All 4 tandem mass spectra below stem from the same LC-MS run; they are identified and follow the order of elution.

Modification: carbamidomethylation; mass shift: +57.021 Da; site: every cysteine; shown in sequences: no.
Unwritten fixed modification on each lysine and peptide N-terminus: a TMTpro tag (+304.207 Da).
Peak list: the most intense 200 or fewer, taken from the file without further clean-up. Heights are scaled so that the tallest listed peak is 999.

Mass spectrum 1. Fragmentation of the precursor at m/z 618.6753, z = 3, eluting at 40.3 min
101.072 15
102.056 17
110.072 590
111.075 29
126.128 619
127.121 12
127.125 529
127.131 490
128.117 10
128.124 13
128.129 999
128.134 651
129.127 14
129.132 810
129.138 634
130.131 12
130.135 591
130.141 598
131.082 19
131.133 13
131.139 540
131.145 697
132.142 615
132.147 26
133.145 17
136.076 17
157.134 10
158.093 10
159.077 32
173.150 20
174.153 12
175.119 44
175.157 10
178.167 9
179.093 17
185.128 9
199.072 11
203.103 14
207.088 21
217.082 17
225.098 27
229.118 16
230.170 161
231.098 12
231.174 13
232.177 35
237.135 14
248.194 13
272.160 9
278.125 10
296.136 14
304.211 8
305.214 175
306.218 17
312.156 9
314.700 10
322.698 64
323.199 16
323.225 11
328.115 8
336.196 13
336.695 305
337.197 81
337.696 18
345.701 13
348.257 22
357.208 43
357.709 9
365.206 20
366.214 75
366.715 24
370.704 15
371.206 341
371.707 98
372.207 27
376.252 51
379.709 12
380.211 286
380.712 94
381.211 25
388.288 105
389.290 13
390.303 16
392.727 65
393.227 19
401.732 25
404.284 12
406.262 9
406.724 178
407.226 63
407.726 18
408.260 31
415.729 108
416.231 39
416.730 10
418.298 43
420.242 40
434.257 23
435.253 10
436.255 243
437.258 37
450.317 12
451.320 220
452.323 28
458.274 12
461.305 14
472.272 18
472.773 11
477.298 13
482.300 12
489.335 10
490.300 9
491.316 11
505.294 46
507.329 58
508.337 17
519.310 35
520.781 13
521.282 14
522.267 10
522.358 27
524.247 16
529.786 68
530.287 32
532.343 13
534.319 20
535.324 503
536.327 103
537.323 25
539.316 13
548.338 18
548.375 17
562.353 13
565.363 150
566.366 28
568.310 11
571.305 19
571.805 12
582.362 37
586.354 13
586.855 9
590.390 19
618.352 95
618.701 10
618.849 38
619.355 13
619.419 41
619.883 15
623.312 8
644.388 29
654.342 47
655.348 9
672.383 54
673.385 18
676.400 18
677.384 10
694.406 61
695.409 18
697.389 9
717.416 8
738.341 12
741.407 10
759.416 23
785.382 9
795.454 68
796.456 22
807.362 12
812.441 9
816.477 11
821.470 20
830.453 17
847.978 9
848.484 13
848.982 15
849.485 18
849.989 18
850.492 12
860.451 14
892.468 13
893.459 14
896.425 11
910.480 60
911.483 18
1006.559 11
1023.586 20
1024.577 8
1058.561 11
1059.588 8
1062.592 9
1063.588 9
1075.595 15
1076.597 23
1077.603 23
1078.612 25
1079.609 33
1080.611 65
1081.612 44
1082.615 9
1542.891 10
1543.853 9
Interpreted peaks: 451.320 = y1+ | 565.363 = y2+ | 694.406 = y3+ | 795.454 = y4+ | 910.480 = y5+ | 436.255 = b1+ | 535.324 = b2+ | 672.383 = b3+ | 336.695 = b3++ | 759.416 = b4+ | 380.211 = b4++ | 830.453 = b5+ | 415.729 = b5++ | 472.272 = b6++ | 1058.561 = b7+ | 529.786 = b7++ | 548.338 = y2-NH3+ | 676.400 = y3-H2O+ | 677.384 = y3-NH3+ | 892.468 = y5-H2O+ | 893.459 = y5-NH3+ | 1076.597 = y7-H2O+ | 741.407 = b4-H2O+ | 371.206 = b4-H2O++ | 812.441 = b5-H2O+ | 406.724 = b5-H2O++ | 520.781 = b7-H2O++ | 571.305 = b8-H2O++ | 408.260 = a1+ | 507.329 = a2+ | 644.388 = a3+ | 131.082 = SA-CO internal | 157.134 = AL-CO internal | 159.077 = SA internal | 185.128 = AL internal | 199.072 = DT-H2O internal | 203.103 = TE-CO internal | 207.088 = HS-H2O internal | 217.082 = DT internal | 225.098 = HS internal | 229.118 = LD internal | 231.098 = TE internal | 237.135 = VH internal | 272.160 = SAL internal | 278.125 = HSA-H2O internal | 296.136 = HSA internal | 102.056 = E immonium | 110.072 = H immonium | 305.214 = cleaved tag | 126.128 = tag reporter | 127.121 = tag reporter | 127.125 = tag reporter | 127.131 = tag reporter | 128.124 = tag reporter | 128.129 = tag reporter | 128.134 = tag reporter | 129.127 = tag reporter | 129.132 = tag reporter | 129.138 = tag reporter | 130.131 = tag reporter | 130.135 = tag reporter | 130.141 = tag reporter | 131.133 = tag reporter | 131.139 = tag reporter | 131.145 = tag reporter | 132.142 = tag reporter | 132.147 = tag reporter | 133.145 = tag reporter | 111.075 = H immonium isotope | 306.218 = cleaved tag isotope | 337.197 = b3++ isotope | 337.696 = b3++ 2nd isotope | 371.707 = b4-H2O++ isotope | 372.207 = b4-H2O++ 2nd isotope | 380.712 = b4++ isotope | 381.211 = b4++ 2nd isotope | 407.226 = b5-H2O++ isotope | 407.726 = b5-H2O++ 2nd isotope | 416.231 = b5++ isotope | 416.730 = b5++ 2nd isotope | 437.258 = b1+ isotope | 452.323 = y1+ isotope | 472.773 = b6++ isotope | 508.337 = a2+ isotope | 521.282 = b7-H2O++ isotope | 530.287 = b7++ isotope | 536.327 = b2+ isotope | 566.366 = y2+ isotope | 571.805 = b8-H2O++ isotope | 673.385 = b3+ isotope | 695.409 = y3+ isotope | 796.456 = y4+ isotope | 911.483 = y5+ isotope | 1077.603 = y7-H2O+ isotope | 1078.612 = y7-H2O+ 2nd isotope
ID: MVHSALDTENK as its M+1 isotope
ID confidence: 99%
Chemical formula: C67[13C]14H135N17[15N]4O25S
Calculated mass: 1852.0010 Da
Explained intensity: 85%
Species: Arabidopsis thaliana
Neutral mass: 1853.004 Da (M+1 peak)

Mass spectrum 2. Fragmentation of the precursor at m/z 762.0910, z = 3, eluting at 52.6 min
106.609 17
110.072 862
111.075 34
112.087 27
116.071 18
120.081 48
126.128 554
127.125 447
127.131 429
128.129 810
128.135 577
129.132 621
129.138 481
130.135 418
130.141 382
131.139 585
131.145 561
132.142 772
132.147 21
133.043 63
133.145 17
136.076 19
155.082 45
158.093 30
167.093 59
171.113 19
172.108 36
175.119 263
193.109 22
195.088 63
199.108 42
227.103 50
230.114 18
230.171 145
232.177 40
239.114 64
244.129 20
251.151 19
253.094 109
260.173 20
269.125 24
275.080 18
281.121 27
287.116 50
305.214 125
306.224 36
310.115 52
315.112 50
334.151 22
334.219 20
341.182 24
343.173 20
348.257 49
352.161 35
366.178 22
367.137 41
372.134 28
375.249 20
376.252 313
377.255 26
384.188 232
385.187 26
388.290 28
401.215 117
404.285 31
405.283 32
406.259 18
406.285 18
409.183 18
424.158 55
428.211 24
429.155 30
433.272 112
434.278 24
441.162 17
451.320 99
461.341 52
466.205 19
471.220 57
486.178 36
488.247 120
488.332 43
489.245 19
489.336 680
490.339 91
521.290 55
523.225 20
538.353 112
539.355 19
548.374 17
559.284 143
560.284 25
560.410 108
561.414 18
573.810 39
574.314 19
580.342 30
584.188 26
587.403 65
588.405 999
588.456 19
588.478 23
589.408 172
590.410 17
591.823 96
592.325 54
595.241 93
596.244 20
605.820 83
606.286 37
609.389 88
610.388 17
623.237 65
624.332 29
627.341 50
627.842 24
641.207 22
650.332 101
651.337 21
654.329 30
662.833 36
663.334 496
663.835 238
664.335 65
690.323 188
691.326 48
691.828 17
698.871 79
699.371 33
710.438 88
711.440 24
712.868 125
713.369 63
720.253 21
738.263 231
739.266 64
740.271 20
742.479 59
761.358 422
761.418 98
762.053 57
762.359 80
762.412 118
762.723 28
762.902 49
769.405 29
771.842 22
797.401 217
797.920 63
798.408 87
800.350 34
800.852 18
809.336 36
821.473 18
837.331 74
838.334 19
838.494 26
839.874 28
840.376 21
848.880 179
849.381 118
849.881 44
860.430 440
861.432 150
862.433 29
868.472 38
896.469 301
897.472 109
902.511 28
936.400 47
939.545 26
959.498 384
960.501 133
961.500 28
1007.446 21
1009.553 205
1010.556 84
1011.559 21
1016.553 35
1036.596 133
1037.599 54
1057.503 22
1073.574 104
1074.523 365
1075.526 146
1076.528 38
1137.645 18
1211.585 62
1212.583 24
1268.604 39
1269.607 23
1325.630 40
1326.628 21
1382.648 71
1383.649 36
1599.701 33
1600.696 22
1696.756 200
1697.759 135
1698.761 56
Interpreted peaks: 451.320 = y1+ | 538.353 = y2+ | 609.389 = y3+ | 710.438 = y4+ | 838.494 = y5+ | 939.545 = y6+ | 1036.596 = y7+ | 1137.645 = y8+ | 406.259 = b1+ | 521.290 = b2+ | 650.332 = b3+ | 797.401 = b4+ | 896.469 = b5+ | 1009.553 = b6+ | 573.810 = b7++ | 624.332 = b8++ | 821.473 = y5-NH3+ | 769.405 = a4+ | 868.472 = a5+ | 428.211 = TPTQ internal | 110.072 = H immonium | 120.081 = F immonium | 305.214 = cleaved tag | 126.128 = tag reporter | 127.125 = tag reporter | 127.131 = tag reporter | 128.129 = tag reporter | 128.135 = tag reporter | 129.132 = tag reporter | 129.138 = tag reporter | 130.135 = tag reporter | 130.141 = tag reporter | 131.139 = tag reporter | 131.145 = tag reporter | 132.142 = tag reporter | 132.147 = tag reporter | 133.145 = tag reporter | 111.075 = H immonium isotope | 539.355 = y2+ isotope | 574.314 = b7++ isotope | 610.388 = y3+ isotope | 651.337 = b3+ isotope | 711.440 = y4+ isotope | 798.408 = b4+ isotope | 897.472 = b5+ isotope | 1010.556 = b6+ isotope | 1011.559 = b6+ 2nd isotope | 1037.599 = y7+ isotope
ID: TDEFVIHTPTQTASK as its M+1 isotope
ID confidence: 99%
Chemical formula: C89[13C]14H165N21[15N]4O32
Calculated mass: 2282.2404 Da
Explained intensity: 45%
Neutral mass: 2283.251 Da (M+1 peak)

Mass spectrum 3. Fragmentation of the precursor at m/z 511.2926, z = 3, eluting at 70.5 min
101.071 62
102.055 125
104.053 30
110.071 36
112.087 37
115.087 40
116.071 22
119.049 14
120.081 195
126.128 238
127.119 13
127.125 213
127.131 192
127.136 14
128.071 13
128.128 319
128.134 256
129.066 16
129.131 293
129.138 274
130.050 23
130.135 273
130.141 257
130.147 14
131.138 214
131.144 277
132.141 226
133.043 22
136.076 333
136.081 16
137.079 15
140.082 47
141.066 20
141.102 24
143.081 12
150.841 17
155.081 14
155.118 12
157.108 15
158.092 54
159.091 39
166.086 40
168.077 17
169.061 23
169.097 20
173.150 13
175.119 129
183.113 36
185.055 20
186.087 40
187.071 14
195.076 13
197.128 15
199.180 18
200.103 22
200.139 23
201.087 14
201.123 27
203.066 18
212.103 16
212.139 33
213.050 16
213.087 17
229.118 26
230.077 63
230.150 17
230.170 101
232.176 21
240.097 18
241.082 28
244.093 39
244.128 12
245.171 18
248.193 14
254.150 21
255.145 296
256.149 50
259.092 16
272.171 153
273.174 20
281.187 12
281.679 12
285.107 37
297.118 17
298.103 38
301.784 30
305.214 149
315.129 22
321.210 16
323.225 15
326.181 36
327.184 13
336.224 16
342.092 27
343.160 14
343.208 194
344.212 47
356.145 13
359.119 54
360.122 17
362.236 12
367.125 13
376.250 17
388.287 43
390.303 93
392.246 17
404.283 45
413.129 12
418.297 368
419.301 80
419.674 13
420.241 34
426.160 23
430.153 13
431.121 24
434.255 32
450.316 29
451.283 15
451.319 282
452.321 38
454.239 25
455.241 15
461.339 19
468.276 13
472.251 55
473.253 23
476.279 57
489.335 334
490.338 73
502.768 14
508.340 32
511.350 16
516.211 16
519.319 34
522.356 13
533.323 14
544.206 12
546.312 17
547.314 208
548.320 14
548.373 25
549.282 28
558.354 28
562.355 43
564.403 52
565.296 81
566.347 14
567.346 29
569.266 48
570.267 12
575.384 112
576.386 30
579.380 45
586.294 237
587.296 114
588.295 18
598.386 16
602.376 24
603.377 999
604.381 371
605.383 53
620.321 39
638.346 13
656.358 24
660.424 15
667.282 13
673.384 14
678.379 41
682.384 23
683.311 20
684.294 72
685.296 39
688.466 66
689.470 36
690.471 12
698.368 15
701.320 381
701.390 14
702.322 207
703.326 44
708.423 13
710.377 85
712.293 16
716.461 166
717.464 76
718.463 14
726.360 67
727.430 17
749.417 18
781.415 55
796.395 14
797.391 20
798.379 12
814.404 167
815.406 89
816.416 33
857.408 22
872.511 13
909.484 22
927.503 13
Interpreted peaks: 175.119 = y1+ | 272.171 = y2+ | 343.208 = y3+ | 472.251 = y4+ | 586.294 = y5+ | 701.320 = y6+ | 814.404 = y7+ | 418.297 = b1+ | 489.335 = b2+ | 603.377 = b3+ | 716.461 = b4+ | 157.108 = y1-H2O+ | 158.092 = y1-NH3+ | 255.145 = y2-NH3+ | 326.181 = y3-NH3+ | 454.239 = y4-H2O+ | 569.266 = y5-NH3+ | 683.311 = y6-H2O+ | 684.294 = y6-NH3+ | 796.395 = y7-H2O+ | 909.484 = y8-H2O+ | 390.303 = a1+ | 461.339 = a2+ | 575.384 = a3+ | 688.466 = a4+ | 141.102 = AP-CO internal | 169.097 = AP internal | 186.087 = AN internal | 201.087 = EA internal | 201.123 = LD-CO internal | 229.118 = LD internal | 230.077 = DN internal | 244.093 = NE internal | 297.118 = NEA-H2O internal | 315.129 = NEA internal | 343.160 = LDN internal | 359.119 = DNE internal | 430.153 = DNEA internal | 102.055 = E immonium | 112.087 = R-NH3 immonium | 305.214 = cleaved tag | 126.128 = tag reporter | 127.119 = tag reporter | 127.125 = tag reporter | 127.131 = tag reporter | 127.136 = tag reporter | 128.128 = tag reporter | 128.134 = tag reporter | 129.131 = tag reporter | 129.138 = tag reporter | 130.135 = tag reporter | 130.141 = tag reporter | 130.147 = tag reporter | 131.138 = tag reporter | 131.144 = tag reporter | 132.141 = tag reporter | 256.149 = y2-NH3+ isotope | 273.174 = y2+ isotope | 327.184 = y3-NH3+ isotope | 344.212 = y3+ isotope | 360.122 = DNE internal isotope | 419.301 = b1+ isotope | 455.241 = y4-H2O+ isotope | 473.253 = y4+ isotope | 490.338 = b2+ isotope | 570.267 = y5-NH3+ isotope | 576.386 = a3+ isotope | 587.296 = y5+ isotope | 588.295 = y5+ 2nd isotope | 604.381 = b3+ isotope | 605.383 = b3+ 2nd isotope | 685.296 = y6-NH3+ isotope | 689.470 = a4+ isotope | 690.471 = a4+ 2nd isotope | 702.322 = y6+ isotope | 703.326 = y6+ 2nd isotope | 717.464 = b4+ isotope | 718.463 = b4+ 2nd isotope | 815.406 = y7+ isotope | 816.416 = y7+ 2nd isotope
ID: LANILDNEAPR as its M+2 isotope
ID confidence: 99%
Chemical formula: C60[13C]7H113N17[15N]2O21
Calculated mass: 1528.8534 Da
Explained intensity: 71%
Neutral mass: 1530.856 Da (M+2 peak)

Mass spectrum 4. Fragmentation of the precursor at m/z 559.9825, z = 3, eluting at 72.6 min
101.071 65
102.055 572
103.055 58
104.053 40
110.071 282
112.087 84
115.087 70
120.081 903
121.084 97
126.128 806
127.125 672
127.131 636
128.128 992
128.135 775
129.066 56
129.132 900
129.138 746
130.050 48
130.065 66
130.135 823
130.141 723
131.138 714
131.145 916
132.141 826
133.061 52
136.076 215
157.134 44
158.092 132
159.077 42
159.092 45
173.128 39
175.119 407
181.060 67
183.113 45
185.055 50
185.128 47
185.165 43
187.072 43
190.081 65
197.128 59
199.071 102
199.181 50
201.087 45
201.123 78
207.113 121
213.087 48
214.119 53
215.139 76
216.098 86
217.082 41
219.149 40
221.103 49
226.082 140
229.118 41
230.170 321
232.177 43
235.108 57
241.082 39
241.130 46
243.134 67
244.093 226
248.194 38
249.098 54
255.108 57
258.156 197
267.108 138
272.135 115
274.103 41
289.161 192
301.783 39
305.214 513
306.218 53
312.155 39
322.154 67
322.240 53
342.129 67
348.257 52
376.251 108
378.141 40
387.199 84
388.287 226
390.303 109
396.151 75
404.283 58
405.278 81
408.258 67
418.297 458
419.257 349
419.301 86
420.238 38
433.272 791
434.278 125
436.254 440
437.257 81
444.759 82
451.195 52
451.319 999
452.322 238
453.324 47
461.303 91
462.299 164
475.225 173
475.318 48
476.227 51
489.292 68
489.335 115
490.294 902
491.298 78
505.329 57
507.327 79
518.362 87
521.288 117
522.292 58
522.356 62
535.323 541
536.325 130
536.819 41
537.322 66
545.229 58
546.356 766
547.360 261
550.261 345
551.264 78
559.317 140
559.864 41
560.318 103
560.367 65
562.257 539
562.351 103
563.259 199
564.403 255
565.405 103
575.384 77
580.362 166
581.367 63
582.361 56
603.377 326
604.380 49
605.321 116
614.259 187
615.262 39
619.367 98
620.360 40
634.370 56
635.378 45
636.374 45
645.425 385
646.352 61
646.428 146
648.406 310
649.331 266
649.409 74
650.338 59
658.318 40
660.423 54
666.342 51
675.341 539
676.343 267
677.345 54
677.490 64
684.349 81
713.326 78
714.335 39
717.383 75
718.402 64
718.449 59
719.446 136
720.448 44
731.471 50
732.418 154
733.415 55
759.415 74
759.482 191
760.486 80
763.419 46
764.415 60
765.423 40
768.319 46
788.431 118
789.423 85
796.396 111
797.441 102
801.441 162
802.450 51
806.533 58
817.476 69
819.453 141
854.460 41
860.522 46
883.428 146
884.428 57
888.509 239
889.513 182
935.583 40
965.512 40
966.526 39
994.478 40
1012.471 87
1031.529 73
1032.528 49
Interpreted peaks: 175.119 = y1+ | 289.161 = y2+ | 475.225 = y4+ | 562.257 = y5+ | 675.341 = y6+ | 788.431 = y7+ | 433.272 = b1+ | 546.356 = b2+ | 645.425 = b3+ | 888.509 = b5+ | 158.092 = y1-NH3+ | 272.135 = y2-NH3+ | 545.229 = y5-NH3+ | 658.318 = y6-NH3+ | 405.278 = a1+ | 518.362 = a2+ | 559.317 = prec+++ | 274.103 = SGE internal | 101.071 = Q immonium | 102.055 = E immonium | 112.087 = R-NH3 immonium | 305.214 = cleaved tag | 126.128 = tag reporter | 127.125 = tag reporter | 127.131 = tag reporter | 128.128 = tag reporter | 128.135 = tag reporter | 129.132 = tag reporter | 129.138 = tag reporter | 130.135 = tag reporter | 130.141 = tag reporter | 131.138 = tag reporter | 131.145 = tag reporter | 132.141 = tag reporter | 306.218 = cleaved tag isotope | 434.278 = b1+ isotope | 476.227 = y4+ isotope | 547.360 = b2+ isotope | 563.259 = y5+ isotope | 646.428 = b3+ isotope | 676.343 = y6+ isotope | 677.345 = y6+ 2nd isotope | 889.513 = b5+ isotope
ID: QLVNEIISGENR as its M+2 isotope
ID confidence: 99%
Chemical formula: C65[13C]7H123N19[15N]2O24
Calculated mass: 1674.9225 Da
Explained intensity: 49%
Neutral mass: 1676.926 Da (M+2 peak)

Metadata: Biological source: Arabidopsis thaliana. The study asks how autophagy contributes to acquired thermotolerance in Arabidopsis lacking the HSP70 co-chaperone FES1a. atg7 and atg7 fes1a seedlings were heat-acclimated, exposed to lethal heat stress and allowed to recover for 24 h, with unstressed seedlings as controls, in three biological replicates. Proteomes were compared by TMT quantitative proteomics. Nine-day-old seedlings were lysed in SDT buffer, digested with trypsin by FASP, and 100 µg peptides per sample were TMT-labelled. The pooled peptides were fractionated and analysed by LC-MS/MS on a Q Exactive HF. Recorded for this sample: material: seedlings; medium: MS solid medium. Protein digestion was performed with trypsin. Mass spectrometer: Q Exactive HF. Fragmentation method: HCD.